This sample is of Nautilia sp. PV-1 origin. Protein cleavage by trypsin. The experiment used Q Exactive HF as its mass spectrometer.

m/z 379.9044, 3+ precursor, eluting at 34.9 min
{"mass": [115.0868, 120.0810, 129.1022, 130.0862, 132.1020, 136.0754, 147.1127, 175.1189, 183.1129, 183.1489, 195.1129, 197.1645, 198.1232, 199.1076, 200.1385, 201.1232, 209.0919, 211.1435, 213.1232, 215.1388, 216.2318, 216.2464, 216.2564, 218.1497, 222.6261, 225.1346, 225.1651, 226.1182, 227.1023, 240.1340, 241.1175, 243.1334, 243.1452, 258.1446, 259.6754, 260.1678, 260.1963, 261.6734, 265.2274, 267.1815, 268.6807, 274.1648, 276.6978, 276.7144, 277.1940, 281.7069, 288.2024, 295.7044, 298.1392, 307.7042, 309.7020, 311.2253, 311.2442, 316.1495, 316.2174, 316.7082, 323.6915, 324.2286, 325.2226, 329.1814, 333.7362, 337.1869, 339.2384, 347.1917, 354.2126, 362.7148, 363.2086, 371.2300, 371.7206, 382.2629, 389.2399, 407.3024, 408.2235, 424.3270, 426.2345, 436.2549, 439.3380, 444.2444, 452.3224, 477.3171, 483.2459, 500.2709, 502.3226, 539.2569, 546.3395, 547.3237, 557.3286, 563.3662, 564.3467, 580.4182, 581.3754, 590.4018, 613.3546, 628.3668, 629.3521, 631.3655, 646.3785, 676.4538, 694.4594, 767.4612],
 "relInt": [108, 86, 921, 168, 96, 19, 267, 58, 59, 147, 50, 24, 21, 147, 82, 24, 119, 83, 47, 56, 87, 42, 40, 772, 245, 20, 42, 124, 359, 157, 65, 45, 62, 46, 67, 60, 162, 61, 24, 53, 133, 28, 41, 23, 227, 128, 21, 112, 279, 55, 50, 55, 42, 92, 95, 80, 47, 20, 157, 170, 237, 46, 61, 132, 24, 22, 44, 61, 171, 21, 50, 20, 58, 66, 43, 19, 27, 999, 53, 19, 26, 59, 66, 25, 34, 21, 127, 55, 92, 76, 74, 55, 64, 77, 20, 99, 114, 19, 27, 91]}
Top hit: NKKPILPEAK
Reliability: 99%
Modifications: none | Error: -0.3 ppm | Explained intensity: 48% | Cleavages seen: 7 of 9 | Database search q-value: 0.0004 | Protein: Methionine--tRNA ligase (metG, B9L5J8) | Measured neutral mass: 1136.691 Da
Peaks accounted for: 129.10 = y1-H2O; 130.09 = y1-NH3; 147.11 = y1; 200.14 = y2-H2O; 201.12 = y2-NH3; 218.15 = y2; 222.63 = y4^2; 225.13 = b2-H2O; 226.12 = b2-NH3; 243.15 = b2; 298.14 = PEA internal; 324.23 = PIL internal; 329.18 = y3-H2O; 339.24 = KPI internal; 347.19 = y3; 354.21 = b3-NH3; 426.23 = y4-H2O; 444.24 = y4; 452.32 = KPIL internal; 557.33 = y5; 563.37 = b5-H2O; 564.35 = b5-NH3; 581.38 = b5; 676.45 = b6-H2O; 694.46 = b6; 767.46 = y7